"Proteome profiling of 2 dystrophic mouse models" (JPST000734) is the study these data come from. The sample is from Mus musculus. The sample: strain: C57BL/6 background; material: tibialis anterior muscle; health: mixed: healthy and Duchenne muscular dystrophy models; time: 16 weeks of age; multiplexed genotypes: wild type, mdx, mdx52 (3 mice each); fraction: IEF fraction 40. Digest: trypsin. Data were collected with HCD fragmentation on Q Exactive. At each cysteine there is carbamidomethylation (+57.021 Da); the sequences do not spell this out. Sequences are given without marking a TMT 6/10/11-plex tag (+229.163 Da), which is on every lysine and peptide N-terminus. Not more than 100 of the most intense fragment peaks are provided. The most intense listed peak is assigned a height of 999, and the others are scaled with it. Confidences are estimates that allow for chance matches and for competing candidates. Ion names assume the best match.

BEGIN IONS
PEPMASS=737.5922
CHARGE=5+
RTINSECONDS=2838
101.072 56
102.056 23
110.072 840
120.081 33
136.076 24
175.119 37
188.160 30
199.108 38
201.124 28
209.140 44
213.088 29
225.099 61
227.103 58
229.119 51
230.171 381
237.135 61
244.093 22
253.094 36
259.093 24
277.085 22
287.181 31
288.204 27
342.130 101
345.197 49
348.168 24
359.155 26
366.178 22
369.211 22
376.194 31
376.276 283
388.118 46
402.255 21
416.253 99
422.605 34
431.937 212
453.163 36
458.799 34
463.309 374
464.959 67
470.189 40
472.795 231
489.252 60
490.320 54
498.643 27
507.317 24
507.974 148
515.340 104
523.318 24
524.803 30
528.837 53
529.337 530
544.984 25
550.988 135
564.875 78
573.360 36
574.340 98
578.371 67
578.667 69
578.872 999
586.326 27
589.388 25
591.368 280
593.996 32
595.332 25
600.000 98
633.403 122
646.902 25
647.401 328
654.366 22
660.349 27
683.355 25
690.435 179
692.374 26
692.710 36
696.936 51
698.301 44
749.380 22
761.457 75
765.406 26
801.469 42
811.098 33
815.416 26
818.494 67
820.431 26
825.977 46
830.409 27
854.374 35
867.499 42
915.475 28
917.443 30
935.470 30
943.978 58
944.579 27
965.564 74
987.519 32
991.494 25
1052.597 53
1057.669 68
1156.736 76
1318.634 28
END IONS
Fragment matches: 101.072 is imm Q | 102.056 is imm E | 110.072 is imm H | 120.081 is imm F | 199.108 is PE-CO internal | 201.124 is VE-CO internal | 209.140 is VH-CO internal | 225.099 is HS internal | 227.103 is PE internal | 229.119 is VE internal | 230.171 is intact tag | 237.135 is VH internal | 244.093 is DQ internal | 253.094 is DH internal | 259.093 is EE internal | 277.085 is EM[+15.9949] internal | 287.181 is y3-H2O++ | 342.130 is PED internal | 345.197 is b1+ | 348.168 is HVE-H2O internal | 366.178 is HVE internal | 376.276 is y1+ | 416.253 is b3++ | 431.937 is b7+++ | 463.309 is y2+ | 464.959 is b8+++ | 470.189 is PEDQ internal | 472.795 is b4++ | 507.974 is b9+++ | 529.337 is b5++ | 550.988 is b10+++ | 573.360 is y3-H2O+ | 574.340 is y3-NH3+ | 578.872 is b6++ | 586.326 is y8-H2O++ | 591.368 is y3+ | 595.332 is y8++ | 600.000 is b11+++ | 647.401 is b7++ | 690.435 is y4+ | 696.936 is b8++ | 698.301 is PEDQLD internal | 761.457 is b9++ | 801.469 is y5-NH3+ | 818.494 is y5+ | 825.977 is b10++ | 935.470 is y14-NH3++ | 943.978 is y14++ | 944.579 is b4+ | 965.564 is y6+ | 1052.597 is y7+ | 1057.669 is b5+ | 1156.736 is b6+
Top candidate: DKELLVHVEEM[+15.9949]PEDQLDHSFQVQSK
Assignment confidence: 99%
Modifications: oxidation on M11
Calculated monoisotopic mass: 3682.9121 Da
Share of listed intensity explained: 80%
Cleavages seen: 18 of 24
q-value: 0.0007
Neutral mass: 3682.925 Da
Residues whose order the peaks leave open: K2-E3, P12-D17